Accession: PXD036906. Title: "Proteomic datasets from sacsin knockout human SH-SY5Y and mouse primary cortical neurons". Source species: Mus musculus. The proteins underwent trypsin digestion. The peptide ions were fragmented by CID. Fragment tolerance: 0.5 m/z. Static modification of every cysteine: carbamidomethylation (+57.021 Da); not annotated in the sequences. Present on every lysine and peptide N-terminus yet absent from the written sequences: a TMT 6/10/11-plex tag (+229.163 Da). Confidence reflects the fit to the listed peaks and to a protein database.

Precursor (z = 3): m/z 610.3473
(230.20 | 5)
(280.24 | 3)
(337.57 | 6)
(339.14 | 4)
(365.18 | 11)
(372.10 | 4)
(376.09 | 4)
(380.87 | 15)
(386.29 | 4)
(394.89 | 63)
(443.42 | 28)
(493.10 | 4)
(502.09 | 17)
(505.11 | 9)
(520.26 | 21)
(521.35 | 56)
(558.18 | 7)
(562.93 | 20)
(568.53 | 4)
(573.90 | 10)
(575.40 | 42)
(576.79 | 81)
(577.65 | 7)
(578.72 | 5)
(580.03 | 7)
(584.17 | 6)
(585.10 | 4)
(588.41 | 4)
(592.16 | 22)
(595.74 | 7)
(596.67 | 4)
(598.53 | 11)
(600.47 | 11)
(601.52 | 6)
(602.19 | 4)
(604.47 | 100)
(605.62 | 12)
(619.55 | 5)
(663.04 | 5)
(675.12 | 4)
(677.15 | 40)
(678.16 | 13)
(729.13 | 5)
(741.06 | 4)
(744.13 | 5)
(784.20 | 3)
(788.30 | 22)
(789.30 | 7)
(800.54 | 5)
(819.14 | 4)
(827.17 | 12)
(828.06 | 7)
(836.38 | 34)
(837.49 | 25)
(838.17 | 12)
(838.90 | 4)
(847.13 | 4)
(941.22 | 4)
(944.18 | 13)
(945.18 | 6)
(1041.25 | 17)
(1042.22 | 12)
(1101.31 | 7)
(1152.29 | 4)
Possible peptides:
1. KSNPPGIPSSGSSR (high, 99%)
PTMs: only the fixed ones
Calculated monoisotopic mass: 1828.0209 Da
Precursor mass error: -0.4 ppm
Intensity explained: 58%
Backbone bonds with an ion: 9 of 13
From protein: Zinc finger C2HC domain-containing protein 1A (Zc2hc1a, Q8BJH1)
Location: 175-188
Organism: Mus musculus
Order taken from the database: K1-S2, S10-S12, S13-R14
Peak assignments:
ion	m/z
y5	493.10
y6 +S	580.03
y7 +P	677.15
y7^2	339.14
y9 +GI	847.13
y10 +P	944.18
y11 +P	1041.25
y11^2	521.35
b2^2 +KS	337.57
b3 +N	788.30
b3^2	394.89
b4^2 +P	443.42
b6^2 +PG	520.26
b7^2 +I	576.79
b12^2	784.20
y6-NH3	562.93
p-H2O^3	604.47
y7 iso1	678.16
b3 iso1	789.30
y10 iso1	945.18
y11 iso1	1042.22